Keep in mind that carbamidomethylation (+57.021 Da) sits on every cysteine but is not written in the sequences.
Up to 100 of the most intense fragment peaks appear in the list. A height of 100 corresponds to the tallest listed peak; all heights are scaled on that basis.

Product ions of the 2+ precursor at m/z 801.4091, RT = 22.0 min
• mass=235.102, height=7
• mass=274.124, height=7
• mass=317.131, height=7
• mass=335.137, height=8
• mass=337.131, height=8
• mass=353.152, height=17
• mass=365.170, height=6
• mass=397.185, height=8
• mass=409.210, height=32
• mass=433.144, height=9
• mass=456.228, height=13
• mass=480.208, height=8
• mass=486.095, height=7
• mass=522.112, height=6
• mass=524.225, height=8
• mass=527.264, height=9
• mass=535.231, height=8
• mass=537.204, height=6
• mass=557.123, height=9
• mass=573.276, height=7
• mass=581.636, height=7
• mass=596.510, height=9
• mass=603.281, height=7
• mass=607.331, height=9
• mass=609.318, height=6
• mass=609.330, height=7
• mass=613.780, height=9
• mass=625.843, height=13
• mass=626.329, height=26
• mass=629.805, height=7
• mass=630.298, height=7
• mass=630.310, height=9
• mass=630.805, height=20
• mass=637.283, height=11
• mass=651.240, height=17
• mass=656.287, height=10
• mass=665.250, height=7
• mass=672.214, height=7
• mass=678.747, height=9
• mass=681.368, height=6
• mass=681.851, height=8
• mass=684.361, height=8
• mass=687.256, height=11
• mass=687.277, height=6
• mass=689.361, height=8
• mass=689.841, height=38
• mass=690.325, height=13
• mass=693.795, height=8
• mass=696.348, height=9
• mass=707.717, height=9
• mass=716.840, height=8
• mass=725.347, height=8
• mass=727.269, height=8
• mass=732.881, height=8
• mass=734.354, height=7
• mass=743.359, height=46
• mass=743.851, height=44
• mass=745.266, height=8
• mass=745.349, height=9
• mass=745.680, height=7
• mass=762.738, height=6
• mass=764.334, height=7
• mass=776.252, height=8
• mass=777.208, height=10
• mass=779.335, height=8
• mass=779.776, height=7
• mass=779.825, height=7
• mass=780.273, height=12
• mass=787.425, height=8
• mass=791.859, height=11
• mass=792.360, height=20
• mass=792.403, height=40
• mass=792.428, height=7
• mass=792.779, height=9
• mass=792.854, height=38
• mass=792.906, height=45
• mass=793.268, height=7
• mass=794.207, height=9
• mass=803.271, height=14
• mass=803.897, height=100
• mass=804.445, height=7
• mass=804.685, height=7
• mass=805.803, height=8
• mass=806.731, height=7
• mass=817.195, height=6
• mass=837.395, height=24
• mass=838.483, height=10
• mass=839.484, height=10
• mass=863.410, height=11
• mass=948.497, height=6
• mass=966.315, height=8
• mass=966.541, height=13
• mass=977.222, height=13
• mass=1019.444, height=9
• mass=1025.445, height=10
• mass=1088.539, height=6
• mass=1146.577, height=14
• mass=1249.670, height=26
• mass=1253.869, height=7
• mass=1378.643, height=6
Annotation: 456.228 y(4) | 527.264 y(5) +A | 626.329 y(6) +V | 838.483 y(8) +VL | 966.541 y(9) +Q | 1249.670 y(11) +PW | 689.361 y(12)++ +Q | 732.881 y(13)++ +S | 353.152 b(3) +HSQ | 764.334 b(6) +PWQ | 863.410 b(7) +V | 792.403 p-H2O++ | 792.906 p-NH3++ | 839.484 y(8) M+1
Ranking:
1) HSQPWQVLVASHGR (99%)
Modified residues: none | Formula: C71H108N24O19 | Theoretical neutral mass: 1600.8223 Da | Precursor mass error: -11.6 ppm | Explained intensity: 20% | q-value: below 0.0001 | Measured neutral mass: 1600.804 Da | Order not fixed by the main ion series: P4-W5, S11-R14

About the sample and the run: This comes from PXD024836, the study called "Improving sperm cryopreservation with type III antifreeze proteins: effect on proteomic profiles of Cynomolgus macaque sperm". Experimental condition: organism: Macaca fascicularis; material: sperm. Protease for the digest: trypsin. Spectrometer: timsTOF Pro.